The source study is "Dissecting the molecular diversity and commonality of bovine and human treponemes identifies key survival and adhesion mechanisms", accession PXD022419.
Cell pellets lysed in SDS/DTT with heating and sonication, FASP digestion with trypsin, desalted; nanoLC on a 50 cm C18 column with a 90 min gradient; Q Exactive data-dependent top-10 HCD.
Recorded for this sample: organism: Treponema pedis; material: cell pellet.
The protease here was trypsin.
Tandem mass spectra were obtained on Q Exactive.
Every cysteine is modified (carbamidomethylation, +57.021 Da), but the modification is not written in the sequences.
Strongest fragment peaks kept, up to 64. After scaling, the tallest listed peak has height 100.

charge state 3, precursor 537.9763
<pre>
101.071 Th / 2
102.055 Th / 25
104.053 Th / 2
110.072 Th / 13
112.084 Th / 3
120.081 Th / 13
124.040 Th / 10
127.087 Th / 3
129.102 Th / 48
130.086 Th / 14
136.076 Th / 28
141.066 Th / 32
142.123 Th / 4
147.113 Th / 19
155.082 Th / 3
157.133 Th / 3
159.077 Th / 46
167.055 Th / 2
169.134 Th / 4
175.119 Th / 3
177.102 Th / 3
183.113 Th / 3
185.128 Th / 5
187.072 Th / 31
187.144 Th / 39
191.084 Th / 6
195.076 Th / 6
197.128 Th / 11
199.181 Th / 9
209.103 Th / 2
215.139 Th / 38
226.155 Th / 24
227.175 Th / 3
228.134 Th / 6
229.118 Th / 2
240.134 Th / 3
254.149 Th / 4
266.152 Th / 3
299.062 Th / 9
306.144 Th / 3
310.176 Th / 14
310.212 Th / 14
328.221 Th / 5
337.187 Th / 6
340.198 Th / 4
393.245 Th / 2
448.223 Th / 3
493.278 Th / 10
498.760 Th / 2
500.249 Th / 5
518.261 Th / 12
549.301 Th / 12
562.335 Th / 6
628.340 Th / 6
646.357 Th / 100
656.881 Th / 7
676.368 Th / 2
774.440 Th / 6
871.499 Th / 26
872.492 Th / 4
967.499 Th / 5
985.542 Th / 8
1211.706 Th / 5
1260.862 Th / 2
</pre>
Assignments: y(1) +K 147.11; y(2) +Y 310.18; y(5) +PAA 549.30; y(6) +P 646.36; y(7) +K 774.44; y(8) +P 871.50; y(9) +N 985.54; y(9)(2+) 493.28; y(11) +LI 1211.71; y(12)(2+) +T 656.88; b(2) +GE 187.07; y(1)-H2O 129.10; y(1)-NH3 130.09; a(2) 159.08; internal-LT-CO 187.14; internal-LT-H2O 197.13; internal-LI-CO 199.18; internal-LT 215.14; internal-PK 226.16; internal-LI 227.18; internal-IN 228.13; internal-PAA 240.13; internal-AAY 306.14; internal-LTL-H2O 310.21; internal-LTL 328.22; internal-PPAA 337.19; internal-NPK 340.20; internal-PPAAY 500.25; internal-PKPPAA 562.34; immonium E 102.06; immonium Y 136.08
Sequence: GELTLINPKPPAAYK
Match probability: 0.99
Modified residues: none
Chemical formula: C75H122N18O21
Calculated monoisotopic mass: 1610.9032 Da
Precursor mass error: +2.4 ppm
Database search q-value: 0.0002
Protein match: Pyruvate, phosphate dikinase (ppdK, S6A7V9)
Observed mass: 1610.907 Da
Order not shown by the fragments: G1-E2, P11-A13